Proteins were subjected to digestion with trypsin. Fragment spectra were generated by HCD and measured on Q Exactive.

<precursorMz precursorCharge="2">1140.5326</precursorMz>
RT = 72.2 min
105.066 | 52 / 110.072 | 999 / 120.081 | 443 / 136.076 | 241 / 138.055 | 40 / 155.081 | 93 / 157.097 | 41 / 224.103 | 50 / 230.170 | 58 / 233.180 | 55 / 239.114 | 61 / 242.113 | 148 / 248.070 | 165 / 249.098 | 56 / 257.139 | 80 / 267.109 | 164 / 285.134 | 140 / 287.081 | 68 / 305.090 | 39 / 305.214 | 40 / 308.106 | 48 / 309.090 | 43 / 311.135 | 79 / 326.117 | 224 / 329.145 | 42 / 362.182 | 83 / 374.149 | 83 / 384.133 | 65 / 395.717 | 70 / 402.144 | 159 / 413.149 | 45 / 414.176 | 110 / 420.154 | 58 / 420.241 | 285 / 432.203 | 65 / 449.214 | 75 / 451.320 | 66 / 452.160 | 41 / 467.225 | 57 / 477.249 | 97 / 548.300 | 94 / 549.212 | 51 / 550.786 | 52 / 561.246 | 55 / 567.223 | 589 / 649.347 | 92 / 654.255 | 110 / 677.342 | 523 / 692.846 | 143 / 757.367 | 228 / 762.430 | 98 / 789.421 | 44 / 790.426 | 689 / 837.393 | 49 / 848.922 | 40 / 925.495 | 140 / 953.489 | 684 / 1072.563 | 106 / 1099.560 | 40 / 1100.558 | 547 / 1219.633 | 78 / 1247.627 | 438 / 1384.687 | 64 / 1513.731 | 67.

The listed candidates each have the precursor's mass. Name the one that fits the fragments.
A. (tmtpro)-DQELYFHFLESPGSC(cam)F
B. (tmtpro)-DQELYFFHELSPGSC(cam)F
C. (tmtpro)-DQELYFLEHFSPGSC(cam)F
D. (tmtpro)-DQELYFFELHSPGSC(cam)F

The answer is B. Matched b and y ions: 12 for A, 15 for B, 10 for C and 11 for D.

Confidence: 99%
Matched peaks:
  326.12 y2+
  413.15 y3+
  567.22 y5+
  654.26 y6+
  420.24 b1+
  548.30 b2+
  677.34 b3+
  790.43 b4+
  953.49 b5+
  1100.56 b6+
  1247.63 b7+
  1384.69 b8+
  692.85 b8++
  1513.73 b9+
  757.37 b9++
  308.11 y2-H2O+
  452.16 y4-H2O+
  549.21 y5-H2O+
  649.35 a3+
  762.43 a4+
  925.50 a5+
  1072.56 a6+
  1219.63 a7+
  155.08 int. PG
  224.10 int. SPG-H2O
  239.11 int. HE-CO
  242.11 int. SPG
  248.07 int. SC(cam)
  249.10 int. HE-H2O
  257.14 int. FH-CO
  267.11 int. HE
  285.13 int. FH
  287.08 int. GSC(cam)-H2O
  305.09 int. GSC(cam)
  329.15 int. SPGS
  402.14 int. PGSC(cam)
  414.18 int. FHE
  432.20 int. FFH
  467.23 int. HELS
  561.25 int. FFHE
  110.07 imm(H)
  120.08 imm(F)
  136.08 imm(Y)
  305.21 whole tag